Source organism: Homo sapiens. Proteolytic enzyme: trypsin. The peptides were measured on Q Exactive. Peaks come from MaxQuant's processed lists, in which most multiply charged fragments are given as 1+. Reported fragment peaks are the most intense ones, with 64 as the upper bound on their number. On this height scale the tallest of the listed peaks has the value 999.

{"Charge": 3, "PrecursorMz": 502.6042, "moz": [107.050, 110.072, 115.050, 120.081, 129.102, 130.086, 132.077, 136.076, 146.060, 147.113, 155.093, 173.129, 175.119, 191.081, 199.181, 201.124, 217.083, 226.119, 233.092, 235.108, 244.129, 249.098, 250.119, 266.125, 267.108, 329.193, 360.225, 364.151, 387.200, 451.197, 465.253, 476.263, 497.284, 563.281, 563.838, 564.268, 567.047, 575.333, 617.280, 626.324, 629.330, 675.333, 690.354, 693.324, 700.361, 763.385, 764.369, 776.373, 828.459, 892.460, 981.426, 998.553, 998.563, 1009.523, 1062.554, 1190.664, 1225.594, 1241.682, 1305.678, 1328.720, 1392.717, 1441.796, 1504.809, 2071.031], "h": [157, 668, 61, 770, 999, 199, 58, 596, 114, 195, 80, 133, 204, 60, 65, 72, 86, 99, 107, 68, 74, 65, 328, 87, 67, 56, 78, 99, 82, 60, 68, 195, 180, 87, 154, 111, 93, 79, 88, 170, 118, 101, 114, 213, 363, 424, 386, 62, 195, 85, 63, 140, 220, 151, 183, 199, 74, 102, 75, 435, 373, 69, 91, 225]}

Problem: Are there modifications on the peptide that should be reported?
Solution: Yes. Modification list: oxidation on M11.

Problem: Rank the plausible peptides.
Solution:
  LSDKGLKAELM(+15.99)ER (confidence 99%)

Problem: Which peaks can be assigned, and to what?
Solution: [(173.13, "a2"), (175.12, "y1"), (201.12, "b2"), (387.20, "y3-64"), (451.20, "y3"), (629.33, "y5-64"), (693.32, "y5"), (700.36, "y6-64"), (764.37, "y6"), (828.46, "y7-64"), (892.46, "y7"), (998.56, "y9-64"), (1062.55, "y9"), (1190.66, "y10"), (1241.68, "y11-64"), (1305.68, "y11"), (1328.72, "y12-64"), (1392.72, "y12")]

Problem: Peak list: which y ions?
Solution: y1, y3, y5, y6, y7, y9, y10, y11 and y12.